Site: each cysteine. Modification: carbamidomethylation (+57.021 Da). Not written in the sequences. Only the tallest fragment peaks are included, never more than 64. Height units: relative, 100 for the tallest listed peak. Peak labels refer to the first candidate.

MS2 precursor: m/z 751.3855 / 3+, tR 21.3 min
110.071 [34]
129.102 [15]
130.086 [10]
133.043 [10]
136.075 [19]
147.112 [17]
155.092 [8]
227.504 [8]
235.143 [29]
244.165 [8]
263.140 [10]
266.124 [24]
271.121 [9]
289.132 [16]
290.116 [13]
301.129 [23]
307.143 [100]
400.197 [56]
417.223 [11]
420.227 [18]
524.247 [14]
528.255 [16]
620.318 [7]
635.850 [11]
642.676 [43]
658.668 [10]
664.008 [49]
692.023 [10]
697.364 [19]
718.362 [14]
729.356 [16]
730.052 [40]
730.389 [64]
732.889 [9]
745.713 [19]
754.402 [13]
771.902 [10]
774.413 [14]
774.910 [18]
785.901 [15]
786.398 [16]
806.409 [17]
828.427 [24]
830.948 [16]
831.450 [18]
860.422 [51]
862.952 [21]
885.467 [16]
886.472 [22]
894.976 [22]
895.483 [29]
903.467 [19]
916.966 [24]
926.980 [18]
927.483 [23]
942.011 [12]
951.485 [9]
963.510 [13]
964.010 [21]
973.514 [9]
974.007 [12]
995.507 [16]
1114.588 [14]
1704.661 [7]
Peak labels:
147.112  y1 +K
307.143  y2 +C
420.227  y3 +L
1114.588  y9
635.850  y10++ +R
732.889  y12++ +GH
806.409  y13++ +M(+15.99)
862.952  y14++ +L
926.980  y15++ +Q
995.507  y16++ +H
664.008  y16+++
718.362  y17+++ +Y
263.140  b2 +VY
400.197  b3 +H
528.255  b4 +Q
860.422  b14++
916.966  b15++ +L
973.514  b16++ +L
129.102  y1-H2O
130.086  y1-NH3
289.132  y2-H2O
290.116  y2-NH3
774.413  y13-CH4SO++
830.948  y14-CH4SO++
894.976  y15-CH4SO++
963.510  y16-CH4SO++
235.143  a2
730.052  precursor-CH4SO+++
745.713  precursor-NH3+++
266.124  internal HQ
301.129  internal YH
110.071  imm. H
133.043  imm. C(cam)
136.075  imm. Y
730.389  precursor-CH4SO+++ isotope
774.910  y13-CH4SO++ isotope
831.450  y14-CH4SO++ isotope
895.483  y15-CH4SO++ isotope
927.483  y15++ isotope
964.010  y16-CH4SO++ isotope
974.007  b16++ isotope
Likeliest peptide: VYHQLM(+15.99)GHRPQLENLLCK 0.99
Formula: C98H158N30O27S2
Mass error: -0.3 ppm
Matched intensity: 75%
Bond coverage: 12 of 17
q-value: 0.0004
Observed mass: 2251.135 Da

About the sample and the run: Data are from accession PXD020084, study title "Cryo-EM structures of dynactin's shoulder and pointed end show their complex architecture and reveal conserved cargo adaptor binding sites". The sample originates from Homo sapiens. Structural study of the dynactin complex combining cryo-EM with crosslinking mass spectrometry to build models of the shoulder and pointed end. Purified dynactin was crosslinked with BS3, digested, and crosslinked peptides were enriched by strong cation exchange and size exclusion chromatography fractionation before LC-MS/MS; crosslinks support subunit assignment. The sample: run type: fraction series; material: purified dynactin complex from brain; treatment: BS3 crosslinking; dose: 1.5 mM BS3; time: 2 hours crosslinking at 4 °C; extract: peptide size exclusion crosslink enrichment; fraction: SEC fraction 10. Protein digestion was performed with trypsin. Acquisition instrument: Orbitrap Fusion Lumos.